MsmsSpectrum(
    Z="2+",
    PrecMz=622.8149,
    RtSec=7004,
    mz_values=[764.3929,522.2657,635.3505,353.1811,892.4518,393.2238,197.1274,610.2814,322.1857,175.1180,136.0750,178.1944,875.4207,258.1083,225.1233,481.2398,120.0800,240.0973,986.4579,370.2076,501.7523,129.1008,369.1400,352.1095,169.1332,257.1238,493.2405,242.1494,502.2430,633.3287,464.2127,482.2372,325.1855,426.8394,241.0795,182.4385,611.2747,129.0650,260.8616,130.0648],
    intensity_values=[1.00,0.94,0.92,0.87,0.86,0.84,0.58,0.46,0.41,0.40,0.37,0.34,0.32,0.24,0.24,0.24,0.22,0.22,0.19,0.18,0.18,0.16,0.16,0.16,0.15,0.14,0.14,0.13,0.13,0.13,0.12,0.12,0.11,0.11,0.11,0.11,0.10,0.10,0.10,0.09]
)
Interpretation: (pyro)-QLQQELEAFR
Est. probability: 99%
Modifications: cyclisation to pyroglutamate on the N-terminus
Elemental formula: C55H85N15O18
Monoisotopic mass: 1243.6197 Da
Mass error: -3.6 ppm
Matched intensity: 79%
From protein: Tyrosine-protein phosphatase non-receptor type 23 (PTPN23, Q9H3S7)
Measured neutral mass: 1243.615 Da
Residues whose order the peaks leave open: Q1-L2
Annotated peaks: 120.0800 (immonium F), 175.1180 (y1), 197.1274 (a2), 225.1233 (b2), 240.0973 (internal QE-18), 242.1494 (internal LQ), 257.1238 (internal QQ), 258.1083 (internal QE), 322.1857 (y2), 325.1855 (a3), 353.1811 (b3), 370.2076 (internal LQQ), 393.2238 (y3), 464.2127 (b4-17), 481.2398 (b4), 501.7523 (y8-18^2), 502.2430 (y8-17^2), 522.2657 (y4), 610.2814 (b5), 635.3505 (y5), 764.3929 (y6), 875.4207 (y7-17), 892.4518 (y7)

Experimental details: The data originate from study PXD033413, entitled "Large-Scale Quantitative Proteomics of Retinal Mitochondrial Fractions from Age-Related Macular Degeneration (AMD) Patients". Species: Homo sapiens. Experimental condition: material: retinal pigment epithelium, organelle-enriched fraction; clinical group: early AMD (Minnesota Grading System stage 2). The digestion used trypsin. The experiment used Orbitrap Fusion Lumos as its mass spectrometer.